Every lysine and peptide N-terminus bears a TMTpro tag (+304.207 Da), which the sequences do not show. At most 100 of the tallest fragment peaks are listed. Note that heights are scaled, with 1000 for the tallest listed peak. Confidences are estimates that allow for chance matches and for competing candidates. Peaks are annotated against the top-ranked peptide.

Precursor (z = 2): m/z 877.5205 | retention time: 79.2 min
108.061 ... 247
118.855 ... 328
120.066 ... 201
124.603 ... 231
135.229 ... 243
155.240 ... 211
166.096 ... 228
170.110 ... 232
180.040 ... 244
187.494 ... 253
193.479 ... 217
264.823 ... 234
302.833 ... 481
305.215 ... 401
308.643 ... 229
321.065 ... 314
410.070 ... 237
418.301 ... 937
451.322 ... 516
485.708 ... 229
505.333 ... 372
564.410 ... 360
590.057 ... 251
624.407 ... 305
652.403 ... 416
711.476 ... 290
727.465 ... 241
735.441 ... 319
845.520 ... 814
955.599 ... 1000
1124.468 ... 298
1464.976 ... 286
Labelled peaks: whole tag 305.215, b1 418.301, y1 451.322, b2 505.333, y2 564.410, a3 624.407, b3 652.403, y3 711.476, b4-CH4SO 735.441, prec-CH4SO++ 845.520, y5 955.599
Ranked matches: {"LSFM(+15.99)PFFLK": "99%"}
Mods: oxidation on M4
Calculated monoisotopic mass: 1753.0134 Da
Precursor error: +7.4 ppm
Share of listed intensity explained: 51%
Backbone bonds with an ion: 7 of 8
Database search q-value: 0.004
Protein's organism: Mus musculus
Neutral mass: 1753.026 Da

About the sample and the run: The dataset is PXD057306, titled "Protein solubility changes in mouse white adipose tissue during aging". Organism of origin: Mus musculus. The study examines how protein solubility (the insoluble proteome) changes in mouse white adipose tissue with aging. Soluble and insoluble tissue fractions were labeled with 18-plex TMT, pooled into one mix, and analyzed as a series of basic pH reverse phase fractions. Sample details: run type: fraction series; material: white adipose tissue; fraction: basic pH reverse phase fraction 26. Protein cleavage by trypsin. The measurements used Q Exactive HF as the mass spectrometer and HCD for fragmentation.